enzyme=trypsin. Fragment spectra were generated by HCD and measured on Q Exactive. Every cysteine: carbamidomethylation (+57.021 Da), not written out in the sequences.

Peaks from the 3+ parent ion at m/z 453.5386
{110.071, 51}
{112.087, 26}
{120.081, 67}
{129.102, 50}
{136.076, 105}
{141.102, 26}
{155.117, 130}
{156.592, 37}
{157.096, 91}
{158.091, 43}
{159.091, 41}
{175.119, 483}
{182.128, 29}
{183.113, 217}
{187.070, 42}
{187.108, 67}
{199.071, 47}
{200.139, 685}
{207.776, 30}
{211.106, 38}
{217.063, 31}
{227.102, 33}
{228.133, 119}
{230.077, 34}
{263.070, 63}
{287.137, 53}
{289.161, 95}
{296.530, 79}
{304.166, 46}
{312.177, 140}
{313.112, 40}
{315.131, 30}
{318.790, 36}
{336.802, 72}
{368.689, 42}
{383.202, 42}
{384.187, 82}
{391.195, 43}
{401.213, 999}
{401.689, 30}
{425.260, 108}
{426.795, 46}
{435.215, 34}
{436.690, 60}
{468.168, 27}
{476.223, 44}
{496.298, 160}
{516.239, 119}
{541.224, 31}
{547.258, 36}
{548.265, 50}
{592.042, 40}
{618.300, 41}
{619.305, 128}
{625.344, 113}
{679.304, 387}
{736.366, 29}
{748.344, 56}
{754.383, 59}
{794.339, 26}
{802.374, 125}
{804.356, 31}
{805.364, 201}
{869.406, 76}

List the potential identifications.
M[Oxidation]DNIDEEALHR
Reliability: 99%

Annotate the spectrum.
110.071 (immonium H); 112.087 (immonium R-NH3); 156.592 (y2++); 158.091 (y1-NH3); 175.119 (y1); 199.071 (b2-CH4SO); 263.070 (b2); 304.166 (y5-H2O++); 312.177 (y2); 313.112 (b3-CH4SO); 368.689 (y6-H2O++); 425.260 (y3); 496.298 (y4); 541.224 (b5-CH4SO); 625.344 (y5); 736.366 (y6-H2O); 754.383 (y6); 869.406 (y7)

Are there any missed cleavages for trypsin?
No, none.

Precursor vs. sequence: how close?
A theoretical m/z of 453.5384 puts the error at +0.5 ppm.

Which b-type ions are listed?
b2.

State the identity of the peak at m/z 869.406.
Peak at m/z 869.406, assigned y7: the last 7 residues (DEEALHR), charge 1+.